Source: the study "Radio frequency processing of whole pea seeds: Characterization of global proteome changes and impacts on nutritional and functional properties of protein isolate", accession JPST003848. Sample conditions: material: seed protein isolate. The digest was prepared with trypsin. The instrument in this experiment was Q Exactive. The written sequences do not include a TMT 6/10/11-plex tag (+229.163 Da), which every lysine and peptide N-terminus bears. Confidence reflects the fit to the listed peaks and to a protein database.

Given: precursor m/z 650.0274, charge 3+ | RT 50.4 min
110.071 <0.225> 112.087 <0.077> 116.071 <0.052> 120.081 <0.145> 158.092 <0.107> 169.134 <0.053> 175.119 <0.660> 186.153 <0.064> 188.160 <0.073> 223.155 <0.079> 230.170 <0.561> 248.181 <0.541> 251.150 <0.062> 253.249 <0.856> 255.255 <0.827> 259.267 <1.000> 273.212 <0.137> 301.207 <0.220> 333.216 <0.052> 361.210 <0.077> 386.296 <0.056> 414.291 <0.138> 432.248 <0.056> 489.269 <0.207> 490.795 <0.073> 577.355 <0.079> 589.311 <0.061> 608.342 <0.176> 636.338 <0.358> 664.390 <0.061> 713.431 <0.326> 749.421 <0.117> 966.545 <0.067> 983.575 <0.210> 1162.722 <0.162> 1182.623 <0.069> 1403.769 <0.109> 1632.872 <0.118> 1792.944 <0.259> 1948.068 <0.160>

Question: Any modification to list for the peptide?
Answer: No, nothing to report.

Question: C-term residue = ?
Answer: That is arginine (R).

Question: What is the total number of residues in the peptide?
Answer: Number of residues: 15.

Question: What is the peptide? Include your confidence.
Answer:
#1 MAGFLSENRPVQTLR (0.99)

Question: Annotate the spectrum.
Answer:
mz,ion
112.087,immonium R-NH3
120.081,immonium F
158.092,y1-NH3
175.119,y1
230.170,cleaved tag
333.216,a1
361.210,b1
432.248,b2
489.269,b3
608.342,a4
636.338,b4
713.431,y6
749.421,b5
966.545,y8-NH3
983.575,y8
1182.623,y10-NH3
1948.068,prec